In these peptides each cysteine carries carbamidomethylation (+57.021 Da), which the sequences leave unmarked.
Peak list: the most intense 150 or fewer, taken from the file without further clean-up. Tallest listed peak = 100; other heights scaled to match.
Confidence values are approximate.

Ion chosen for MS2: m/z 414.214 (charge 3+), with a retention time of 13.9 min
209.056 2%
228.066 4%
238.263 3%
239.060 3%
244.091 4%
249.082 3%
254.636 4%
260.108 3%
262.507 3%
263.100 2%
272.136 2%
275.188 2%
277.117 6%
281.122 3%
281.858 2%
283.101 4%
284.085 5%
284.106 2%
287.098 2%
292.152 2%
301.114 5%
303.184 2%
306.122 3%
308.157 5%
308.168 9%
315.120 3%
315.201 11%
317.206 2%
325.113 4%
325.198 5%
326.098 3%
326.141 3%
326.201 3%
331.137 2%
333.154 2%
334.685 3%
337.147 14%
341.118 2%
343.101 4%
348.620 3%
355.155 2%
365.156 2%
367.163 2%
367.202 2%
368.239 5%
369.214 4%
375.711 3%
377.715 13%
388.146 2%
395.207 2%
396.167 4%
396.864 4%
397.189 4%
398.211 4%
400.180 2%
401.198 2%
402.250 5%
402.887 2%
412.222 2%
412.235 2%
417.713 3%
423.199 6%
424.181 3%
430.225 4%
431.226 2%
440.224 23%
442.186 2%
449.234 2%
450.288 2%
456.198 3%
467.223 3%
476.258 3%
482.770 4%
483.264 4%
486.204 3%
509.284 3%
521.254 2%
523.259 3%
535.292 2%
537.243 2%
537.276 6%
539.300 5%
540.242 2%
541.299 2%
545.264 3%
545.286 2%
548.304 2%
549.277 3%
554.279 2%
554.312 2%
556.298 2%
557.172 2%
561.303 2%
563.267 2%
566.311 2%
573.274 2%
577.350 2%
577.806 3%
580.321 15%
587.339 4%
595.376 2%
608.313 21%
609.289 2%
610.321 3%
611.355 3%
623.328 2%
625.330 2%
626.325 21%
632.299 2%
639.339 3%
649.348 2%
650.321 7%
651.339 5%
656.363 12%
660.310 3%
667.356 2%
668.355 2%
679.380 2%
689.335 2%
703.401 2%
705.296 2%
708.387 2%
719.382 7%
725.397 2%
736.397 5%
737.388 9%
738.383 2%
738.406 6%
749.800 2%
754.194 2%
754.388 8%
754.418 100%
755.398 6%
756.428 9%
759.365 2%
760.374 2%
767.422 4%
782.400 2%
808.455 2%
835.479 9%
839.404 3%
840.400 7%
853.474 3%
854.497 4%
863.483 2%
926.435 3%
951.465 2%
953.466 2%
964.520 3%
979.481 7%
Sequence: SGDQVPARDPAK
Reliability: 90%
Modifications: none | Elemental formula: C51H85N17O19 | Matched intensity: 34% | Protein match: Poly(3-hydroxyalkanoate) polymerase (CCNA_01444, A0A0H3C9D4) | Protein's organism: Caulobacter vibrioides | Observed mass: 1239.620 Da
Labelled peaks:
| m/z | ion |
|---|---|
| 315.201 | y3 |
| 430.225 | y4 |
| 754.418 | y7 |
| 377.715 | y7^2 |
| 853.474 | y8 |
| 388.146 | b4 |
| 926.435 | b9 |
| 412.222 | y4-H2O |
| 736.397 | y7-H2O |
| 737.388 | y7-NH3 |
| 835.479 | y8-H2O |
| 964.520 | y9-NH3 |
| 482.770 | y9-NH3^2 |
| 301.114 | int. GDQ |
| 325.198 | int. PAR |
| 400.180 | int. GDQV |
| 440.224 | int. PARD |
| 537.276 | int. PARDP |
| 608.313 | int. PARDPA |
| 431.226 | y4 iso1 |

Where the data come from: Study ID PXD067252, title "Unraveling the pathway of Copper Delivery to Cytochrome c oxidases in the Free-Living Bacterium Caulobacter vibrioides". Sample organism: Caulobacter vibrioides NA1000. Experimental condition: strain: NA1000; material: whole cells. Digested with trypsin. Measurements were performed with timsTOF Pro as the instrument.